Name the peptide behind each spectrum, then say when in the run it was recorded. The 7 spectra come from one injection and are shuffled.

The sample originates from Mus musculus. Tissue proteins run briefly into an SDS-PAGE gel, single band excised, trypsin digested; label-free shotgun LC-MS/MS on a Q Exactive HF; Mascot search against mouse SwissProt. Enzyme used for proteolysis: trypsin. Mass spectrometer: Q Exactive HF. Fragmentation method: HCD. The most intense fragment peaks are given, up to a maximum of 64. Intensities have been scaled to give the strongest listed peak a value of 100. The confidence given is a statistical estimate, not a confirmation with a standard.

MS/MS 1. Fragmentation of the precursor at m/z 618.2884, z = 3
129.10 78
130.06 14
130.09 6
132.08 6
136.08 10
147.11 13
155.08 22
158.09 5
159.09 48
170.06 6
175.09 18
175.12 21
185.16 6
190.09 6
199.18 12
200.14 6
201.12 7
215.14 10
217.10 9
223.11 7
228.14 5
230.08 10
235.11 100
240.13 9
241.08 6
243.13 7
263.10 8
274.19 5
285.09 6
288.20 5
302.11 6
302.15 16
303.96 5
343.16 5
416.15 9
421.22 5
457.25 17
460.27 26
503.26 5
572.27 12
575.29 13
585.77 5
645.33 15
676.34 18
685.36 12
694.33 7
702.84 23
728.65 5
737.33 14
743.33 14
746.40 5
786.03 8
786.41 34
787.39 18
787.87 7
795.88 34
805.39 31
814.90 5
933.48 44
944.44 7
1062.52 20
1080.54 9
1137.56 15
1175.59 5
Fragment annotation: 158.09 y1-NH3 | 159.09 W immonium | 175.12 y1 | 200.14 int(NL-CO) | 215.14 int(LE-CO) | 228.14 int(NL) | 230.08 int(DN) | 235.11 a2 | 243.13 int(LE) | 263.10 b2 | 274.19 y2 | 302.11 int(WD) | 343.16 int(DNL) | 416.15 int(WDN) | 460.27 y3 | 575.29 y4 | 645.33 y10++ | 676.34 y5 | 694.33 y11-NH3++ | 702.84 y11++ | 795.88 y12++ | 805.39 y6 | 933.48 y7 | 1062.52 y8
Ranked matches:
1) DFWDNLEKETDWVR - 0.99
Eluted at 82.8 min

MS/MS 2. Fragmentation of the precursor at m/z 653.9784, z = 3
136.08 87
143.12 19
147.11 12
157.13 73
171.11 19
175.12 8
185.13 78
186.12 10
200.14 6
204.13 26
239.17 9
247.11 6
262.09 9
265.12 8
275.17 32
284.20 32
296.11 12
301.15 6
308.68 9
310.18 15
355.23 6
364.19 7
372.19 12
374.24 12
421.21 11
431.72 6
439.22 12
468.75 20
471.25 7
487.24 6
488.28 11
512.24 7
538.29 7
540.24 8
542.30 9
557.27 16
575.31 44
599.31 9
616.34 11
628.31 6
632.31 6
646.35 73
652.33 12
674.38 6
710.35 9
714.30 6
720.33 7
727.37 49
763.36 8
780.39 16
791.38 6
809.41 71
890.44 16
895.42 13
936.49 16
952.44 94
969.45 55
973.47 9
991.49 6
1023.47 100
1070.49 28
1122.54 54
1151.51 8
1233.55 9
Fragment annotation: 136.08 Y immonium | 143.12 a2 | 147.11 y1 | 171.11 b2 | 186.12 y2-H2O | 200.14 int(AK) | 204.13 y2 | 247.11 int(YT-H2O) | 262.09 int(TC(cam)) | 265.12 int(YT) | 275.17 y3 | 301.15 int(KGD) | 364.19 b8++ | 372.19 int(AKGD) | 374.24 y4 | 471.25 b5 | 487.24 b10-H2O++ | 488.28 y5 | 542.30 b6 | 575.31 y6 | 599.31 b7 | 646.35 y7 | 710.35 b8-NH3 | 727.37 b8 | 809.41 y8 | 890.44 b9 | 895.42 y17++ | 969.45 y9 | 973.47 b10-H2O | 991.49 b10 | 1070.49 y10 | 1151.51 b11 | 1233.55 y11
Ranked matches:
1) VAKGDAGQYTC(cam)YASNVAGK - 0.99
Eluted at 31.7 min

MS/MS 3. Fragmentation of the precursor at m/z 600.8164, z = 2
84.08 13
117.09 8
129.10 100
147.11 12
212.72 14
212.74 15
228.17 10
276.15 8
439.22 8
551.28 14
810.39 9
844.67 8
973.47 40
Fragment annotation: 84.08 K-NH3 immonium | 129.10 y1-H2O | 147.11 y1 | 228.17 b2 | 276.15 y2 | 439.22 y3 | 551.28 y8++ | 810.39 y6 | 973.47 y7
Ranked matches:
1) VKYKQDYEK - 0.99
Eluted at 9.0 min

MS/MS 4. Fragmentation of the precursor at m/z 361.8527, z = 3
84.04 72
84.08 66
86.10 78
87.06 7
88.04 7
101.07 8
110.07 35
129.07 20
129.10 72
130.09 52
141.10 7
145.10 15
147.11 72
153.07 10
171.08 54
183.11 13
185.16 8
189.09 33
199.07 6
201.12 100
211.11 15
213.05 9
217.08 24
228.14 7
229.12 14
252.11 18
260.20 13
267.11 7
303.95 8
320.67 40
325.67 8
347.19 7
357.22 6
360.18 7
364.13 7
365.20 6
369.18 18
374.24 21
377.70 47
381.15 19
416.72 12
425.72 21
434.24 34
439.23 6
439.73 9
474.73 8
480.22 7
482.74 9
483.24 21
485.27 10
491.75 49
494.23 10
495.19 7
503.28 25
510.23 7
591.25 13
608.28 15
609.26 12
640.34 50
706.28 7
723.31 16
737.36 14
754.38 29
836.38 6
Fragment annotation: 84.04 E-H2O immonium | 84.08 K-NH3 immonium | 86.10 L/I immonium | 87.06 N immonium | 88.04 D immonium | 110.07 H immonium | 129.10 y1-H2O | 130.09 y1-NH3 | 147.11 y1 | 189.09 a2 | 199.07 b2-H2O | 201.12 int(DL-CO) | 217.08 b2 | 228.14 int(LN) | 229.12 int(DL) | 252.11 int(NH) | 260.20 y2 | 267.11 int(HE) | 320.67 y5++ | 357.22 y3-NH3 | 369.18 y6-NH3++ | 374.24 y3 | 377.70 y6++ | 381.15 int(NHE) | 425.72 y7-NH3++ | 434.24 y7++ | 480.22 int(DLNH) | 482.74 y8-H2O++ | 483.24 y8-NH3++ | 485.27 y4-H2O | 491.75 y8++ | 503.28 y4 | 640.34 y5 | 737.36 y6-NH3 | 754.38 y6
Ranked matches:
1) TDLNHENLK - 0.99
Eluted at 14.9 min

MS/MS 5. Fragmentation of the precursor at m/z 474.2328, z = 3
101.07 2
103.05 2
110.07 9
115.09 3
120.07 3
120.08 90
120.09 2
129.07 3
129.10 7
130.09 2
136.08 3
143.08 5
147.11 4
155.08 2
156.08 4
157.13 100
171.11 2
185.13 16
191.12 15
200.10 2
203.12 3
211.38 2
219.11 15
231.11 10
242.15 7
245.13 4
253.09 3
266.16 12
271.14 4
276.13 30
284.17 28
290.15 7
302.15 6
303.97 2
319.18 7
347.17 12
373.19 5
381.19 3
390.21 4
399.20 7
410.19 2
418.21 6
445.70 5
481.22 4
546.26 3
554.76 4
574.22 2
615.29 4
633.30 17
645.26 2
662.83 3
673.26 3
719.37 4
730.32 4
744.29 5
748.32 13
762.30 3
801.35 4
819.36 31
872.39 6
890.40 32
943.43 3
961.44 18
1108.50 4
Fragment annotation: 101.07 int(GA-CO) | 110.07 H immonium | 115.09 int(AA-CO) | 120.08 F immonium | 129.07 int(GA) | 129.10 y1-H2O | 130.09 y1-NH3 | 143.08 int(AA) | 147.11 y1 | 157.13 a2 | 171.11 int(IG) | 185.13 b2 | 191.12 int(AF-CO) | 200.10 y3++ | 219.11 int(AF) | 242.15 b3 | 253.09 int(DH) | 266.16 y2-H2O | 276.13 int(GAF) | 284.17 y2 | 290.15 int(AFA) | 347.17 int(GAFA) | 381.19 y3-H2O | 399.20 y3 | 410.19 y7++ | 445.70 y8++ | 481.22 y9++ | 546.26 y4 | 554.76 y10++ | 615.29 y5-H2O | 633.30 y5 | 730.32 y6-H2O | 748.32 y6 | 801.35 y7-H2O | 819.36 y7 | 872.39 y8-H2O | 890.40 y8 | 943.43 y9-H2O | 961.44 y9 | 1108.50 y10
Ranked matches:
1) AIGAFAAADSFDHK - 0.99
Eluted at 46.1 min

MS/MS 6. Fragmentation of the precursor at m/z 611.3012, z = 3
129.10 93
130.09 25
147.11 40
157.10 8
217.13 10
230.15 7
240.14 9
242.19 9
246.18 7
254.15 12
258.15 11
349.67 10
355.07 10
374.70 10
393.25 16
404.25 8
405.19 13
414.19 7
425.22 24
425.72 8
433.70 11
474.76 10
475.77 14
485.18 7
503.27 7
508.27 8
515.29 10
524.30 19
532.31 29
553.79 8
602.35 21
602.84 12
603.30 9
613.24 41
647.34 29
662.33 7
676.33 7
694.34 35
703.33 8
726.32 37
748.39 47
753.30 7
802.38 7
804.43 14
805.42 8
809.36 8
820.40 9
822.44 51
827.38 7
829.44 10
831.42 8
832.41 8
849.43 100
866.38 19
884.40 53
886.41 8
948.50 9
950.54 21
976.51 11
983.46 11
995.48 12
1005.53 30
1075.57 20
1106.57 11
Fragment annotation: 129.10 y1-H2O | 130.09 y1-NH3 | 147.11 y1 | 157.10 int(GV) | 258.15 y2-H2O | 374.70 y6++ | 404.25 y3 | 405.19 b8-H2O++ | 414.19 b8++ | 425.22 y7++ | 433.70 b9-H2O++ | 474.76 y8++ | 485.18 b4 | 503.27 y9++ | 515.29 y4-NH3 | 532.31 y4 | 553.79 y10++ | 613.24 b6 | 647.34 y5 | 662.33 b7-CH4SO | 726.32 b7 | 748.39 y6 | 809.36 b8-H2O | 820.40 b9-CH4SO | 827.38 b8 | 831.42 y7-H2O | 832.41 y7-NH3 | 849.43 y7 | 866.38 b9-H2O | 884.40 b9 | 948.50 y8 | 983.46 b10 | 1005.53 y9 | 1106.57 y10
Ranked matches:
1) M(ox)AHEGALTGVTTDQKEK - 0.99
Looks chimeric with: ASIKKGEDFVK/2 at m/z 611.34, with 246.18 y2 | 393.25 y3 | 694.34 y6 | 822.44 y7 | 829.44 b8 | 950.54 y8 | 976.51 b9
Eluted at 15.6 min

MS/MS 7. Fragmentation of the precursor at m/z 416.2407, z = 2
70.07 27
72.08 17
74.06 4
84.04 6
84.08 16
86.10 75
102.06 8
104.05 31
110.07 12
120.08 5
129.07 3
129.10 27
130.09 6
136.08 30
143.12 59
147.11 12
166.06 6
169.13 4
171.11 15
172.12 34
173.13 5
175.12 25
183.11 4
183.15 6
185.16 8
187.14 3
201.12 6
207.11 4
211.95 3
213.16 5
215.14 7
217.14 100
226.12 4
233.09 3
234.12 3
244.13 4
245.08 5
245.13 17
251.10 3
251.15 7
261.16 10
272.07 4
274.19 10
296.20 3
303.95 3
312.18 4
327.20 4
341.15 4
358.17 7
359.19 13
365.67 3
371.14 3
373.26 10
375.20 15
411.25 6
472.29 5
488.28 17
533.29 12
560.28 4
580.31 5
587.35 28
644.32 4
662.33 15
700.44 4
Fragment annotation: 72.08 V immonium | 84.08 K-NH3 immonium | 86.10 L/I immonium | 104.05 M immonium | 129.10 y1-H2O | 130.09 y1-NH3 | 147.11 y1 | 185.16 int(IV-CO) | 213.16 int(IV) | 217.14 a2 | 244.13 y2-NH3 | 245.13 b2 | 261.16 y2 | 327.20 int(VLN) | 358.17 y3-NH3 | 375.20 y3 | 488.28 y4 | 587.35 y5 | 700.44 y6
Ranked matches:
1) MIVLNNK - 0.99
Eluted at 29.3 min